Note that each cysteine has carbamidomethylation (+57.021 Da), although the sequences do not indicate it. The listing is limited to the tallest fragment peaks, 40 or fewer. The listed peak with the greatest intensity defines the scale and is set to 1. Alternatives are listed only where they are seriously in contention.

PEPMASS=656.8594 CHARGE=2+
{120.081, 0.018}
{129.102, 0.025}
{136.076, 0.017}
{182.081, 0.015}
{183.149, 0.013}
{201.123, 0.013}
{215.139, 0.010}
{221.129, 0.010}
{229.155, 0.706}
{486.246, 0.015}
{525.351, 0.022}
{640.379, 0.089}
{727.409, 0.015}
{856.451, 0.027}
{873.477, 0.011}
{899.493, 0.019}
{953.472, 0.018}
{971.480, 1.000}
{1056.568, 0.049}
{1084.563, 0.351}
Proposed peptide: IRGVVDSEDLPL (confidence 50%) / IRGVVDSEDIPL (confidence 50%)
Peaks accounted for, assuming the first:
{120.081, 0.018} none
{129.102, 0.025} none
{136.076, 0.017} none
{182.081, 0.015} none
{183.149, 0.013} none
{201.123, 0.013} none
{215.139, 0.010} none
{221.129, 0.010} none
{229.155, 0.706} y(2)
{486.246, 0.015} b(9)++
{525.351, 0.022} b(5)
{640.379, 0.089} b(6)
{727.409, 0.015} b(7)
{856.451, 0.027} b(8)
{873.477, 0.011} none
{899.493, 0.019} none
{953.472, 0.018} b(9)-H2O
{971.480, 1.000} b(9)
{1056.568, 0.049} a(10)
{1084.563, 0.351} b(10)

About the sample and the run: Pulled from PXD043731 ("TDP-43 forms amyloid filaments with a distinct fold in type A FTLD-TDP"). The sample was obtained from Homo sapiens. The digest was prepared with chymotrypsin. Instrument and fragmentation method: Orbitrap Eclipse, HCD.